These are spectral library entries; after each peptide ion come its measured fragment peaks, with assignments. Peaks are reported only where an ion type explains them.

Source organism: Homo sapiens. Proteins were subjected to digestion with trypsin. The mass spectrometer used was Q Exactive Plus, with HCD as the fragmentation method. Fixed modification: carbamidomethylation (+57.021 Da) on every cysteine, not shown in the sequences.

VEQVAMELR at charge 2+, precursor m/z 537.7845
619.323 = 1.000 [y5]
846.447 = 0.727 [y7]
718.393 = 0.596 [y6]
201.123 = 0.502 [a2]
175.119 = 0.451 [y1]
414.724 = 0.334 [y7-H2O 2+]
357.177 = 0.325 [b3]
229.118 = 0.321 [b2]
548.286 = 0.281 [y4]
288.204 = 0.199 [y2]
158.092 = 0.195 [y1-NH3]
975.487 = 0.162 [y8]
829.432 = 0.128 [y7-NH3]
417.243 = 0.123 [y3]
112.087 = 0.098 [Imm-R-NH3]
Certainty: 0.99

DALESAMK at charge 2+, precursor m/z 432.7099
159.076 = 1.000 [a2]
678.349 = 0.707 [y6]
565.266 = 0.659 [y5]
187.071 = 0.380 [b2]
436.222 = 0.374 [y4]
147.113 = 0.239 [y1]
278.153 = 0.186 [y2]
547.253 = 0.181 [y5-H2O]
129.102 = 0.123 [y1-H2O]
130.086 = 0.102 [y1-NH3]
157.133 = 0.086 [internal AL-CO]
215.139 = 0.074 [internal LE-CO]
243.134 = 0.072 [internal LE]
288.119 = 0.071 [internal ESA]
339.679 = 0.064 [y6 2+]
349.189 = 0.054 [y3]
300.157 = 0.050 [b3]
270.109 = 0.043 [internal ESA-H2O]
401.204 = 0.035 [internal ALES]
260.143 = 0.029 [y2-H2O]
419.157 = 0.028 [internal ESAM]
272.163 = 0.026 [a3]
185.129 = 0.025 [internal AL]
Certainty: 0.99